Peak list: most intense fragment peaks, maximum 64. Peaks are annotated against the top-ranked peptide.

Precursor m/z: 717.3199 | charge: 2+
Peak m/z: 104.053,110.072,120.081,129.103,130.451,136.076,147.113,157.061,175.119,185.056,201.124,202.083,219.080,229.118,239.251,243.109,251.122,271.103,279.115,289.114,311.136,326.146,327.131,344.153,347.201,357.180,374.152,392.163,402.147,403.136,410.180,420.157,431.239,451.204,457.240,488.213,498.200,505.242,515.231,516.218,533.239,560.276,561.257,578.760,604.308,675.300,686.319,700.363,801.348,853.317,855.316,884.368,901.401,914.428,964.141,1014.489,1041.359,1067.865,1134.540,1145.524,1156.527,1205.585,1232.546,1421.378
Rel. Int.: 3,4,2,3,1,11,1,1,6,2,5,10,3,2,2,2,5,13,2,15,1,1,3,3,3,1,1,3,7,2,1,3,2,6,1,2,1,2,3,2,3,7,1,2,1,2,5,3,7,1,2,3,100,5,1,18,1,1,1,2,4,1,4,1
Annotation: 175.119 (y1 +R), 431.239 (y3 +QQ), 560.276 (y4 +E), 675.300 (y5 +D), 901.401 (y7 +PE), 451.204 (y7++), 1014.489 (y8 +L), 1145.524 (y9 +M), 1232.546 (y10 +S), 202.083 (b2 +SN), 289.114 (b3 +S), 420.157 (b4 +M), 533.239 (b5 +L), 884.368 (y7-NH3), 185.056 (b2-NH3), 271.103 (b3-H2O), 402.147 (b4-H2O), 403.136 (b4-NH3), 515.231 (b5-H2O), 516.218 (b5-NH3), 392.163 (a4), 505.242 (a5), 219.080 (SM internal), 104.053 (Imm-M)
Sequence: SNSMLPEDEQQR
Reliability: almost certain, 99%
Mods: none
Molecular formula: C56H92N18O24S
Precursor mass error: -0.0 ppm
Matched intensity: 69%
Protein match: tRNA (guanosine(18)-2'-O)-methyltransferase (trmH, A0A7H8UAV3)
Position in protein: 174-185

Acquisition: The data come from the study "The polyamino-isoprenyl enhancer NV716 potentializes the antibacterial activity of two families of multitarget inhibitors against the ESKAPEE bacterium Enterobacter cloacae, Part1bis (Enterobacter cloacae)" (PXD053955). In terms of species, the sample is from Enterobacter cloacae. The sample: strain: ATCC 23355; material: cell lysate; extract: streptavidin enrichment of click-labelled proteins. The enzyme used for digestion was trypsin. The instrument in this experiment was Q Exactive Plus. Fragments with a clear isotope pattern were recalculated as singly charged ions.